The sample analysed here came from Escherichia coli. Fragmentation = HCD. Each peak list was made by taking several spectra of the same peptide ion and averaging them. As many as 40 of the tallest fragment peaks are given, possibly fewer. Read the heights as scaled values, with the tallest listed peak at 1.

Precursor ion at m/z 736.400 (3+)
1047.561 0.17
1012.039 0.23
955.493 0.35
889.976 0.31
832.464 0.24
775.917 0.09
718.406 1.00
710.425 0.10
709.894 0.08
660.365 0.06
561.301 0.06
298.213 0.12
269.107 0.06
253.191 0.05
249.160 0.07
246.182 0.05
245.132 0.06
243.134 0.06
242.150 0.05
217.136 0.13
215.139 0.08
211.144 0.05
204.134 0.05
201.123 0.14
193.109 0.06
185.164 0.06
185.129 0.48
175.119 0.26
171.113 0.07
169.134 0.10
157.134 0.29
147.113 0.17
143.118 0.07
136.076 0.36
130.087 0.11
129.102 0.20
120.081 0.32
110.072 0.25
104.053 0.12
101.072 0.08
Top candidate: IALMDIDPTRLEESHIVVR [0.99]
Modified residues: none
Protein's organism: Escherichia coli
Order taken from the database: P8-V18
Identified fragments:
* 104.053 = imm. M
* 110.072 = imm. H
* 157.134 = a2
* 175.119 = y1
* 185.129 = b2
* 215.139 = int. LE-CO
* 217.136 = int. LM-CO
* 243.134 = int. LE
* 245.132 = int. LM
* 298.213 = b3
* 709.894 = y12-NH3 2+
* 718.406 = y12 2+
* 775.917 = y13 2+
* 832.464 = y14 2+
* 889.976 = y15 2+
* 955.493 = y16 2+
* 1012.039 = y17 2+
* 1047.561 = y18 2+